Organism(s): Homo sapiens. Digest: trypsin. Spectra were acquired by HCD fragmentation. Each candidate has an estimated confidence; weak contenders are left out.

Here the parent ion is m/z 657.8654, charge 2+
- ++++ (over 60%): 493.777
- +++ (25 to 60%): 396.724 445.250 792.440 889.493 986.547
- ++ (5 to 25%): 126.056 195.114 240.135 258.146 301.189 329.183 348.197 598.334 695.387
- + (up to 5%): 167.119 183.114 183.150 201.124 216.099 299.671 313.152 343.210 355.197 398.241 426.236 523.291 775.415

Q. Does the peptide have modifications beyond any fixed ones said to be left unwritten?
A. The answer is no.

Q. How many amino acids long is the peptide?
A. The peptide is 14 residues long.

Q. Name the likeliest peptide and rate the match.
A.
#1 LSGAPPPPPSAPAR 99%

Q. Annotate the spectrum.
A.
167.119,int(PP-28)
183.114,b2-18
195.114,int(PP)
201.124,b2
216.099,int(SGA)
240.135,b3-18
258.146,b3
301.189,a4
313.152,int(SGAP)
329.183,b4
343.210,y3
348.197,y7(2+)
396.724,y8(2+)
398.241,a5
426.236,b5
445.250,y9(2+)
493.777,y10(2+)
523.291,b6
598.334,y6
695.387,y7
775.415,y8-17
792.440,y8
889.493,y9
986.547,y10

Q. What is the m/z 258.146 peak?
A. The peak at m/z 258.146 is b3: the first 3 residues (LSG), charge 1+.

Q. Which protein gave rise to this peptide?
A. BLOC-1-related complex subunit 6 (BORCS6, Q96GS4), residues 227 to 240.

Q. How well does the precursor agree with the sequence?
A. Calculated m/z: 657.8619; error: +5.4 ppm.

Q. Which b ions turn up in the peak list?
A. b2, b3, b4, b5 and b6.